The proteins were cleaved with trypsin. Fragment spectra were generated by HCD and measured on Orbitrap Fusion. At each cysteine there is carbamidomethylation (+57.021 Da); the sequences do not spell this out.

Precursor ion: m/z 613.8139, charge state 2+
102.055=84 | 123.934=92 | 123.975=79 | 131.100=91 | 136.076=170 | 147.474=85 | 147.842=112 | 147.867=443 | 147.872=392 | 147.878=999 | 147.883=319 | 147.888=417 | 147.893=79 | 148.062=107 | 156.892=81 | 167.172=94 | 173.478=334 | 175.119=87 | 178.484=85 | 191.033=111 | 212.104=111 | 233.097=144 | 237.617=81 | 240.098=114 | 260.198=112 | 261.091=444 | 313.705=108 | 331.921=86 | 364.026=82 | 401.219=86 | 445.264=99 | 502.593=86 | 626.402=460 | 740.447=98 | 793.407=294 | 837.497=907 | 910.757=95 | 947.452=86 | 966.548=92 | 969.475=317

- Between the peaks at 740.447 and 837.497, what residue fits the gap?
  The gap comes to 97.050. The residue that fits is proline (P), residue mass 97.053.

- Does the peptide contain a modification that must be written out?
  None to report.

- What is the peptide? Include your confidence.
  * MEEPNPALGLR, 99%

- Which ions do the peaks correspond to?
  837.497: y8 | 626.402: y6 | 261.091: b2 | 233.097: a2 | 313.705: y6²⁺ | 740.447: y7 | 966.548: y9 | 175.119: y1 | 102.055: Imm-E